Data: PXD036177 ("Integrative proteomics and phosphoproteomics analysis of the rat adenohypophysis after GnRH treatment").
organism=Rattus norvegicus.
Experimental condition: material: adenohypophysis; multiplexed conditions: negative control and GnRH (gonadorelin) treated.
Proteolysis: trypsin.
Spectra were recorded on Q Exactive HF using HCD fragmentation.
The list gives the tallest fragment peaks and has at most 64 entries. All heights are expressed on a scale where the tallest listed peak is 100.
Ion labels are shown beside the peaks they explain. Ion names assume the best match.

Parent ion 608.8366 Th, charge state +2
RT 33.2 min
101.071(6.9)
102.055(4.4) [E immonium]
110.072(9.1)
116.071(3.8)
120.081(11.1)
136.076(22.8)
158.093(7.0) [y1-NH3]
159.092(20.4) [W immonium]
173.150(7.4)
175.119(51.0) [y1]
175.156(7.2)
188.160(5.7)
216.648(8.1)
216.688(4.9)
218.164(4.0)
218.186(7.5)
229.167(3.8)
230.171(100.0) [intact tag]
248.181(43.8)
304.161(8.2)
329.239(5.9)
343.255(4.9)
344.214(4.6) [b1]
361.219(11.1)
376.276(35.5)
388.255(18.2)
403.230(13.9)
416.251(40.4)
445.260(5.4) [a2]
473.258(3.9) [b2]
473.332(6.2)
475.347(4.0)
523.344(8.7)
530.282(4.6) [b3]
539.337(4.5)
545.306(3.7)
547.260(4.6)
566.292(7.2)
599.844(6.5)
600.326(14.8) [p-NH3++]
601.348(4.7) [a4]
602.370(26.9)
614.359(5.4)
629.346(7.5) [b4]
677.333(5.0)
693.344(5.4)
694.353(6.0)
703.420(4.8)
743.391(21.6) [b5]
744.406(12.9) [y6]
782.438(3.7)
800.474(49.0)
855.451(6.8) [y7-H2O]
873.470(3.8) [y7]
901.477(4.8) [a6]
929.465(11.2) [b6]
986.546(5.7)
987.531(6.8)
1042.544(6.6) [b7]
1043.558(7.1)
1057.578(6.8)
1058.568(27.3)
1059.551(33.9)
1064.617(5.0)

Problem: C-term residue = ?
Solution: Arginine [R].

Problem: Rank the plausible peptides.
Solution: (tmt)-NEGVNWLR 99%

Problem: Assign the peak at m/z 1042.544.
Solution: The signal at m/z 1042.544 is annotated b7: the first 7 residues (NEGVNWL), charge 1+.

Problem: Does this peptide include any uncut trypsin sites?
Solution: There are none.

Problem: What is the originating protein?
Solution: Charged multivesicular body protein 1A (Chmp1a, A0A8I6GLB8), residues 59 to 66; the same sequence is also encoded elsewhere (other genes: 1).

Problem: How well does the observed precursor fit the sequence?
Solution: A theoretical m/z of 608.8354 puts the error at +1.9 ppm.